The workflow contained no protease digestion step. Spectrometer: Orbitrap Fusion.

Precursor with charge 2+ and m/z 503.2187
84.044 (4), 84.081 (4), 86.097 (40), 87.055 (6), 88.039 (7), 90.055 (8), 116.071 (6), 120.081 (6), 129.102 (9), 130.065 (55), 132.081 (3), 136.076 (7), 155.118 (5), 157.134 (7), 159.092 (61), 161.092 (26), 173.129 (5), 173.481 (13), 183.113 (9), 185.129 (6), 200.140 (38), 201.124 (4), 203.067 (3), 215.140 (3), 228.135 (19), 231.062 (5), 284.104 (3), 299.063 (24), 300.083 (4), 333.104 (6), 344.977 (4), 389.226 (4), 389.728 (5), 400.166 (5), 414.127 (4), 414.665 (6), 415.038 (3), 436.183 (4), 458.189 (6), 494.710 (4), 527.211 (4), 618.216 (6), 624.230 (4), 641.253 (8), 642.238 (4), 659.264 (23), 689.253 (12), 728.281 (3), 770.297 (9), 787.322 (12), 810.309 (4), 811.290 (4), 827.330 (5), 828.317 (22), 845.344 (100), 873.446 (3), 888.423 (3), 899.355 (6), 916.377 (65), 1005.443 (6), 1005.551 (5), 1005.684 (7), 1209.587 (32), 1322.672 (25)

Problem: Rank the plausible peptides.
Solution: NLDDSNWAA, almost certain

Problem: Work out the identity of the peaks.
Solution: 845.344 = b7; 916.377 = b8; 159.092 = immonium W; 86.097 = immonium L/I; 200.140 = a2; 161.092 = y2; 659.264 = b6; 828.317 = b7-NH3; 228.135 = b2; 90.055 = y1; 641.253 = b6-H2O; 88.039 = immonium D; 899.355 = b8-NH3; 87.055 = a1; 458.189 = b4; 827.330 = b7-H2O; 231.062 = int. DD; 642.238 = b6-NH3; 494.710 = precursor-NH3 2+; 527.211 = b5-H2O; 203.067 = int. DS

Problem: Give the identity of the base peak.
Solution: The ion b7 accounts for m/z 845.344: the first 7 residues (NLDDSNW), charge 1+.

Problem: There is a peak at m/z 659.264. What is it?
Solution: That's b6 at m/z 659.264, in other words the first 6 residues (NLDDSN), charge 1+.